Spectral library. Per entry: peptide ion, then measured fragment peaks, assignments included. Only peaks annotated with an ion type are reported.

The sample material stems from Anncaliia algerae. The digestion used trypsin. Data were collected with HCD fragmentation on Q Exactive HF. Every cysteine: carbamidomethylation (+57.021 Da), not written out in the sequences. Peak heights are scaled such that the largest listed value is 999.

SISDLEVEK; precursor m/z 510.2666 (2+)
102.055 12 imm(E)
129.102 58 y1-H2O
130.086 26 y1-NH3
147.113 82 y1
173.128 999 a2
201.123 141 b2
203.066 14 internal SD
229.119 20 internal DL
243.134 38 internal LE
258.145 55 y2-H2O
276.155 72 y2
288.155 16 b3
298.139 13 internal ISD-H2O
316.150 47 internal ISD
342.203 17 internal LEV
358.163 20 internal DLE
375.224 84 y3
445.193 123 internal SDLE
486.257 15 y4-H2O
504.268 26 y4
516.264 14 b5
617.349 82 y5
732.375 35 y6
819.409 267 y7
Estimated confidence: 99%

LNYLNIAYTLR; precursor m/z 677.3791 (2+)
136.076 619 imm(Y)
175.119 396 y1
197.129 120 internal TL-H2O
200.139 152 a2
211.108 216 b2-NH3
215.139 155 internal TL
228.135 999 b2
271.177 83 y2-NH3
391.198 479 b3
552.308 96 y4
623.350 501 y5
736.435 243 y6
850.472 819 y7
963.566 389 y8
1126.620 308 y9
Estimated confidence: 99%

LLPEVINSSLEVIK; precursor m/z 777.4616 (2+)
129.102 497 y1-H2O
130.086 227 y1-NH3
147.113 403 y1
199.180 810 a2
227.176 275 b2
260.198 264 y2
326.171 999 internal PEV
439.253 186 internal LPEV
488.312 198 y4
664.376 688 y12^2
688.429 307 y6
775.460 299 y7
889.498 644 y8
1002.588 681 y9
1101.645 531 y10
1327.739 220 y12
1328.733 251 y12+i
Estimated confidence: 99%

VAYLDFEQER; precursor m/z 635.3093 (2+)
120.081 216 imm(F)
136.076 999 imm(Y)
143.118 254 a2
171.113 134 b2
175.120 323 y1
334.174 138 b3
708.328 318 y5
823.355 576 y6
936.440 261 y7
1099.501 159 y8
1170.541 137 y9
Estimated confidence: 99%